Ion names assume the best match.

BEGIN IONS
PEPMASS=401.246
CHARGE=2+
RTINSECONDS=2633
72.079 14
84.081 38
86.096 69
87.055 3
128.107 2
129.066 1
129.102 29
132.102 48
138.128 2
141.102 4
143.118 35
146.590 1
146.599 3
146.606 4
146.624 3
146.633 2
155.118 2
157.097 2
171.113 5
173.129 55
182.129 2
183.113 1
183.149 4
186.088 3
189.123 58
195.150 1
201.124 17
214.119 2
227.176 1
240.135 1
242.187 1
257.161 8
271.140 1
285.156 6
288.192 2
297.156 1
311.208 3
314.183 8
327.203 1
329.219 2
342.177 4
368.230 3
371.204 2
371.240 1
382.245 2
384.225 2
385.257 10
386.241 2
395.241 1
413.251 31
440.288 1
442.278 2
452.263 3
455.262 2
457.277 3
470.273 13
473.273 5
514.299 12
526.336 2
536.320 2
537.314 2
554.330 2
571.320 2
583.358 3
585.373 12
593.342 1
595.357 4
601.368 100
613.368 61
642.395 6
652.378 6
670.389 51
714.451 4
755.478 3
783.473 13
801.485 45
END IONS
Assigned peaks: 601.368 y7, 86.096 L/I immonium, 613.368 b7, 189.123 y2, 173.129 a2, 670.389 b8, 132.102 y1, 801.485 precursor, 84.081 K-NH3 immonium, 129.102 internal-GV-CO, 201.124 b2, 72.079 V immonium, 585.373 a7, 514.299 b6, 314.183 internal-KAGG, 257.161 internal-KAG, 285.156 internal-AGGV, 652.378 b8-H2O, 642.395 a8, 473.273 y6, 171.113 y2-H2O, 595.357 b7-H2O, 714.451 y8, 311.208 b3-H2O, 186.088 internal-AGG, 457.277 b5, 382.245 b4-H2O, 214.119 internal-GGV, 329.219 b3, 288.192 y3, 157.097 internal-GV, 129.066 internal-AG, 242.187 internal-LK, 183.113 b2-H2O, 271.140 internal-GGVG, 327.203 y4-H2O
Suggested sequence: SLKAGGVGL
Est. probability: 99%
Modified residues: none
Calculated monoisotopic mass: 800.4756 Da
Explained intensity: 80%
Bond coverage: 7 of 8
Observed mass: 800.477 Da

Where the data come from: This sample is of Homo sapiens origin. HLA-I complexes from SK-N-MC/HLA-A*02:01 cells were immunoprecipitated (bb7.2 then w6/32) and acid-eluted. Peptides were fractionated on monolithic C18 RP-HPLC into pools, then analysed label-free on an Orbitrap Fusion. Sample details: run type: fraction series; strain: SK-N-MC expressing HLA-A*02:01; material: cells; health: Ewing sarcoma; treatment: untreated; extract: HLA class I peptides (bb7.2 immunoprecipitation); fraction: 6. The peptides were measured without protease digestion. Recorded on Orbitrap Fusion.